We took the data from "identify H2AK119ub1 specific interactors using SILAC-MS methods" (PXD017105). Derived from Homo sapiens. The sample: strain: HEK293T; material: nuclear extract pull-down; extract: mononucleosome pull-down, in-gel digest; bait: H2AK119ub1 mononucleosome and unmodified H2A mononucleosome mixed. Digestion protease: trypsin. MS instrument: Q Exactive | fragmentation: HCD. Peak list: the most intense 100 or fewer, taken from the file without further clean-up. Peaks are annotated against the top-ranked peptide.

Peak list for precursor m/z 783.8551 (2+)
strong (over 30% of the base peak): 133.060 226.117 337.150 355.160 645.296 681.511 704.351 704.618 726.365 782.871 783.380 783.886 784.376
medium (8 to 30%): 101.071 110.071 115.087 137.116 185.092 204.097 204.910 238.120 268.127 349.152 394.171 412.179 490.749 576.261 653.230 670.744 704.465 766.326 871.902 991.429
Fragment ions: 133.060 y1 +N; 204.097 y2 +A; 576.261 y6; 355.160 b3 +EPQ; 766.326 b6 +PE(cam)Q; 337.150 b3-H2O; 394.171 QPE(cam)-H2O internal; 412.179 QPE(cam) internal; 101.071 immonium Q
Best match: EPQPE(cam)QPQPSTSAN (doubtful); alternatively E(cam)PQPEQPQPSTSAN (doubtful)
Positional isomers that this scan does not fully resolve.
Observed mass: 1565.696 Da